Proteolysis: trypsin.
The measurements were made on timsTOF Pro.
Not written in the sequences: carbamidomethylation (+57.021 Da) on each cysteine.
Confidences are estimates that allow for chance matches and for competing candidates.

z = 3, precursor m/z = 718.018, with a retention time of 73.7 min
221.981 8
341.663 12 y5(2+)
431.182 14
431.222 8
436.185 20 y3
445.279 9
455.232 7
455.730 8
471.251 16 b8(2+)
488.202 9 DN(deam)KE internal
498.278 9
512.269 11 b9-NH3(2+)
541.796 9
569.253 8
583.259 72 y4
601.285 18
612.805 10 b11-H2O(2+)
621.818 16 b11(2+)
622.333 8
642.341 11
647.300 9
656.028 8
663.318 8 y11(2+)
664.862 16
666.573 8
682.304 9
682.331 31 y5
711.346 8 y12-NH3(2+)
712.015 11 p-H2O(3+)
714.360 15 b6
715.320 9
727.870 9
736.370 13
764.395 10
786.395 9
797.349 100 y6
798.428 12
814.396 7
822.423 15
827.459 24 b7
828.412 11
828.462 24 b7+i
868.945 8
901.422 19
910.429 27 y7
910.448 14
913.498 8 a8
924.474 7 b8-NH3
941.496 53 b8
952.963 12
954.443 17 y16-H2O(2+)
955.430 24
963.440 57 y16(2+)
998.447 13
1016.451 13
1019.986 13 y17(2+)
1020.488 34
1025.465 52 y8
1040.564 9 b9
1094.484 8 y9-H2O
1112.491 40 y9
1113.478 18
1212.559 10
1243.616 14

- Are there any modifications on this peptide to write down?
  Yes, modified as follows: deamidation on N4.

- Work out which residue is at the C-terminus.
  K, lysine.

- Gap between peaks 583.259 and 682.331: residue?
  Spacing 99.072 -> valine (V), residue mass 99.068.

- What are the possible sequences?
  LIDN(deam)KELNVSDIDVFCEK (strong)